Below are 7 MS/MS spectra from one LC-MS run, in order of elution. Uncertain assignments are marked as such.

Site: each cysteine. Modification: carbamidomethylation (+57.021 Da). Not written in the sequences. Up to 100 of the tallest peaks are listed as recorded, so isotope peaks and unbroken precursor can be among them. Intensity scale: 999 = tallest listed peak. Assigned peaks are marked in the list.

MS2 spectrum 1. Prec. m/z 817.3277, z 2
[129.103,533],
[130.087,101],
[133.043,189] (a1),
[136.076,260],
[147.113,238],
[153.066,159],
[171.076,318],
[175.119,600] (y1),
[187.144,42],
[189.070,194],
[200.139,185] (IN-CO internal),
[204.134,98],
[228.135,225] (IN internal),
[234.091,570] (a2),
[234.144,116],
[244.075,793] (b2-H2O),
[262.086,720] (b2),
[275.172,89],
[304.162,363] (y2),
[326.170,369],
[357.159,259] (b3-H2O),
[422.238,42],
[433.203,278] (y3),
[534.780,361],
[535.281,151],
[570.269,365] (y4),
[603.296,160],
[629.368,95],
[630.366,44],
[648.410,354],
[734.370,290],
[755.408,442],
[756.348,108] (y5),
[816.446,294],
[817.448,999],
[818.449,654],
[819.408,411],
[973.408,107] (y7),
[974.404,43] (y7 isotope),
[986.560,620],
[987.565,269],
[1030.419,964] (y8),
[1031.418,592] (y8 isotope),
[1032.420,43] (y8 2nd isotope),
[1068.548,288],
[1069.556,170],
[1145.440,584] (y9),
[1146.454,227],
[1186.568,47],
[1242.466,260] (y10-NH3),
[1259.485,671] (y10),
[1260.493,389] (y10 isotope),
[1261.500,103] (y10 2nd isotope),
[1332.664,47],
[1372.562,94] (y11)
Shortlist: {"CTINN[Deamidated]GGCWHEER": "99%"}
Precursor mass error: -0.0 ppm
Backbone bonds with an ion: 10 of 12

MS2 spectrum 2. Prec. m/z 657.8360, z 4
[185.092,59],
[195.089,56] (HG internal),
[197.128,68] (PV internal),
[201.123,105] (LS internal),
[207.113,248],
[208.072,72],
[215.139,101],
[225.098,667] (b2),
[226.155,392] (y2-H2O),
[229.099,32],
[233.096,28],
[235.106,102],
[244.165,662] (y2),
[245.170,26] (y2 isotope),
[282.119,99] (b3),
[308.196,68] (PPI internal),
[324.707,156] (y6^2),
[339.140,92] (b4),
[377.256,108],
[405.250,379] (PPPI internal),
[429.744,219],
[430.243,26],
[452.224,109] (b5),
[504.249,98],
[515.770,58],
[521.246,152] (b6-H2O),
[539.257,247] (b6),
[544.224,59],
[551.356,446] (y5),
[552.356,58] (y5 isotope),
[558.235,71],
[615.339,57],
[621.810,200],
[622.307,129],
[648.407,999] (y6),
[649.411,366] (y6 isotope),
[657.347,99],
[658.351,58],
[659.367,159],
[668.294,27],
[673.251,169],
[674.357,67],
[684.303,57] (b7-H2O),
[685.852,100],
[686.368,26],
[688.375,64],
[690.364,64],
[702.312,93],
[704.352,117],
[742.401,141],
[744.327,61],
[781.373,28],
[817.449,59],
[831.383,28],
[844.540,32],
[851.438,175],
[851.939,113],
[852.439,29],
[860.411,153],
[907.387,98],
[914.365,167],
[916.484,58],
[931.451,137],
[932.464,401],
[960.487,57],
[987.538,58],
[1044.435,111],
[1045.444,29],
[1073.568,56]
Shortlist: {"SHGGLSYGQN[Deamidated]GSHFEPKPVPPPIPK": "85%", "something unlisted": "15%"}
Precursor mass error: +0.6 ppm
Backbone bonds with an ion: 8 of 24
Source protein: Serine/threonine-protein kinase VIK (VIK, Q9XI87)
Species: Arabidopsis thaliana

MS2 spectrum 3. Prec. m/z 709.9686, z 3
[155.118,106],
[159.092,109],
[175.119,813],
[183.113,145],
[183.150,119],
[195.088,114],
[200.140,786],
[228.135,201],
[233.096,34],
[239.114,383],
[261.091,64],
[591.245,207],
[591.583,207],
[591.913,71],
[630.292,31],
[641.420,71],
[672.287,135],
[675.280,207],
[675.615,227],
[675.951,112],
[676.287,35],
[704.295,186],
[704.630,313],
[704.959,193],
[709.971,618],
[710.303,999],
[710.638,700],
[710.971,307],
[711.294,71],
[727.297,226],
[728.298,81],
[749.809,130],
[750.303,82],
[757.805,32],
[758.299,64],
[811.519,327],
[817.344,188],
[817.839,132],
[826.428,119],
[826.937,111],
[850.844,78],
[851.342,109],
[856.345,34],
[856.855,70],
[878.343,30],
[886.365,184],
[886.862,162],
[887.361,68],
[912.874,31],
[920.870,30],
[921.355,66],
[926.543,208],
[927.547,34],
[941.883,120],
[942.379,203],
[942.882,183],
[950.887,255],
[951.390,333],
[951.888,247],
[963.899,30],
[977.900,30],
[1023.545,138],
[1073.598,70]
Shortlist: not identified

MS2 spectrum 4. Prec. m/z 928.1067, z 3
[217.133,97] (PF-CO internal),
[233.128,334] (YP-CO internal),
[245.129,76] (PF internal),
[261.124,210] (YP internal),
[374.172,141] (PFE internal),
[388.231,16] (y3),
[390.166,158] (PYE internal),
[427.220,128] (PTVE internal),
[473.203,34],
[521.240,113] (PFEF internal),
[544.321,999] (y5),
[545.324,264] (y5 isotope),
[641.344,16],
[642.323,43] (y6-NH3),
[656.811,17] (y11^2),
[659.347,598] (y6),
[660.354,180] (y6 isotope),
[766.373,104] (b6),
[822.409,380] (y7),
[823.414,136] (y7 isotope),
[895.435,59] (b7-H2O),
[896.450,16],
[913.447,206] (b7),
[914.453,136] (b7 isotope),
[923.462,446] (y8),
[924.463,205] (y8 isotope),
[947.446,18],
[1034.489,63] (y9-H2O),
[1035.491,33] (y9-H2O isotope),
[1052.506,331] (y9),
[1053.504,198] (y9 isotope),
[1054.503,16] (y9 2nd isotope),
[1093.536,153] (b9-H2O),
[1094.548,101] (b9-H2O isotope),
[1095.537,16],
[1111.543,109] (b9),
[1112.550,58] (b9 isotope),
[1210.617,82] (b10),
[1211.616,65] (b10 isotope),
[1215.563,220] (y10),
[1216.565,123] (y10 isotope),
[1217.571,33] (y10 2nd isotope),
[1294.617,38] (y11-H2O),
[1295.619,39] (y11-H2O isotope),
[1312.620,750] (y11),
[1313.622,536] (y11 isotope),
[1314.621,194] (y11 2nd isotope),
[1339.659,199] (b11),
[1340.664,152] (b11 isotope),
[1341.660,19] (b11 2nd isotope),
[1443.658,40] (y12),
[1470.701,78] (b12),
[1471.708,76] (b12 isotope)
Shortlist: {"KTYPFEFPTVEMPYETYN[Deamidated]GVNVR": "99%"}
Precursor mass error: -0.5 ppm
Backbone bonds with an ion: 13 of 22

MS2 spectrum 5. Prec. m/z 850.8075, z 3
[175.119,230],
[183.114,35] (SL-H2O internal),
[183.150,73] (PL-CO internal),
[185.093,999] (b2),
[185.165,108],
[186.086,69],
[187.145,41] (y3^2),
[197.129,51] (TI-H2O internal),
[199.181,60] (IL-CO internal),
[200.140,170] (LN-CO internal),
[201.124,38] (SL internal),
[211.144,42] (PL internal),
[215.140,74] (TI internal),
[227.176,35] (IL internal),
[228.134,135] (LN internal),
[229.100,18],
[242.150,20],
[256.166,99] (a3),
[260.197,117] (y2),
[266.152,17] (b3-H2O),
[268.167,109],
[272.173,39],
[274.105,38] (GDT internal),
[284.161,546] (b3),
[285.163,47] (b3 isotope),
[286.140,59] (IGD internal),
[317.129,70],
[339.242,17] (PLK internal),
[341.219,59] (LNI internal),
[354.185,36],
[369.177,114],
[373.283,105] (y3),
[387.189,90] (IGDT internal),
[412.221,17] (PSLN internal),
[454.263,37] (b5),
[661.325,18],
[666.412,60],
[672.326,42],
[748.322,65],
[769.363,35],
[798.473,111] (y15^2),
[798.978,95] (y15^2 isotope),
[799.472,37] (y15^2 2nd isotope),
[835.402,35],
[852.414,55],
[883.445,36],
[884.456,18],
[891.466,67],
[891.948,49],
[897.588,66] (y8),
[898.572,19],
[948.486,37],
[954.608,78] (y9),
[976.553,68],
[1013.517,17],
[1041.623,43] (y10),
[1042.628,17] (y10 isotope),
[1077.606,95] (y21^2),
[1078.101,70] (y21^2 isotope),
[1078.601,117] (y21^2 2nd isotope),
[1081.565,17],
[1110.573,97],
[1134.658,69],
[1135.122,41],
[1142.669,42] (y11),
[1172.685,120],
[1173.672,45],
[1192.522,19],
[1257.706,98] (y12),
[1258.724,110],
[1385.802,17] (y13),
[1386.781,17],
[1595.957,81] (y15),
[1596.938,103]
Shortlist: {"[Acetyl]-AAVIGDTIGDPLKDTSGPSLNILIK": "85%", "something unlisted": "15%"}
Precursor mass error: +2.1 ppm
Backbone bonds with an ion: 13 of 24

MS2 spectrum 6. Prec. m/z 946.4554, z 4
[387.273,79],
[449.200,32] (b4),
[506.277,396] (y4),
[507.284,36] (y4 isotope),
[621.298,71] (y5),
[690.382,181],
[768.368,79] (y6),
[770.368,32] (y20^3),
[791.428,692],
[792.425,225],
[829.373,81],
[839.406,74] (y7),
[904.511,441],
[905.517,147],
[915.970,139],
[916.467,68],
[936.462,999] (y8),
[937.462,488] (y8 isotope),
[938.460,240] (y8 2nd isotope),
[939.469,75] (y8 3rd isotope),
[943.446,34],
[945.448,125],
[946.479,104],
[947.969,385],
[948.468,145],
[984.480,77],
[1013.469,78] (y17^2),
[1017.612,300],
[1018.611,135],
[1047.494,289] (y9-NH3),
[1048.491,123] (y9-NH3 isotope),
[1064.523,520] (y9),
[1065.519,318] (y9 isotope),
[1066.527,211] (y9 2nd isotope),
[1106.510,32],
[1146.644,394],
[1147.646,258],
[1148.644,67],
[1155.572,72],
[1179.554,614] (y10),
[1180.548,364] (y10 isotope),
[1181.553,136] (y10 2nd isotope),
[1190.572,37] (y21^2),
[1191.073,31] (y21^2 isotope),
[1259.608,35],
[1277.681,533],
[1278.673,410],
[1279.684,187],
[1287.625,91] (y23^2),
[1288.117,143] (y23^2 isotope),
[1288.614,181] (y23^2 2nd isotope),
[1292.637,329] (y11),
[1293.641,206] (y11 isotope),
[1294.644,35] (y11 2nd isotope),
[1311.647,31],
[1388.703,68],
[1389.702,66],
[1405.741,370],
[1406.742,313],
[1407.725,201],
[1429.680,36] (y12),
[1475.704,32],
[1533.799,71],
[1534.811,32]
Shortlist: {"YGLDGNTIDFIGHAVALHTN[Deamidated]DQHLDQPAFDTVMR": "40%", "YGLDGNTIDFIGHAVALHTNDQHLDQPAFDTVMR with an M+1 precursor": "25%", "YGLDGNTIDFIGHAVALHTNDQ[Deamidated]HLDQPAFDTVMR": "20%", "something unlisted": "15%"}

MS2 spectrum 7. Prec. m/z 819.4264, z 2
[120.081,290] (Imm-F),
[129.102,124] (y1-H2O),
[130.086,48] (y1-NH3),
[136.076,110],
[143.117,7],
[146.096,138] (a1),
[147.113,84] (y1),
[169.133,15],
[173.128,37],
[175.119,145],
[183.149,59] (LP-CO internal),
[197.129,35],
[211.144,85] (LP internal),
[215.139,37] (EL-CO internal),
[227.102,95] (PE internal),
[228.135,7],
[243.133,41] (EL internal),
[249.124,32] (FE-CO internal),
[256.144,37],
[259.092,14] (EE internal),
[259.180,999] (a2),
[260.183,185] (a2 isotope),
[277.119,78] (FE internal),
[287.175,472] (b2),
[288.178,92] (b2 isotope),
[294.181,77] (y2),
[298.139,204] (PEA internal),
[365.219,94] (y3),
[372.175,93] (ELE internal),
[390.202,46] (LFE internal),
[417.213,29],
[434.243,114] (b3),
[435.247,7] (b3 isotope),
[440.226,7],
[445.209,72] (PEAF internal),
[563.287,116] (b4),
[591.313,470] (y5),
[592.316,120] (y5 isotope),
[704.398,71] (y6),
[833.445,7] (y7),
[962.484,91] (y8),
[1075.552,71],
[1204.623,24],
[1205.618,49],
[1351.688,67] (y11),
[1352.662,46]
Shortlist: {"[Delta:H(2)C(2)]-FLFELEELPEAFK": "85%", "something unlisted": "15%"}
Precursor mass error: -0.4 ppm
Backbone bonds with an ion: 10 of 12

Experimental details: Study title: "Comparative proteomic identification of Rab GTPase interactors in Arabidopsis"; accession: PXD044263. Organism(s): Arabidopsis thaliana. Sample details: strain: Col-0; material: roots; treatment: naphthyl acetic acid; dose: 5 µM; time: 3 days after treatment (17 days growth); medium: 0.3x Murashige and Skoog, 1% sucrose, liquid; extract: anti-GFP co-immunoprecipitation of crosslinked microsomes. The digestion used trypsin. Instrument for these spectra: Q Exactive.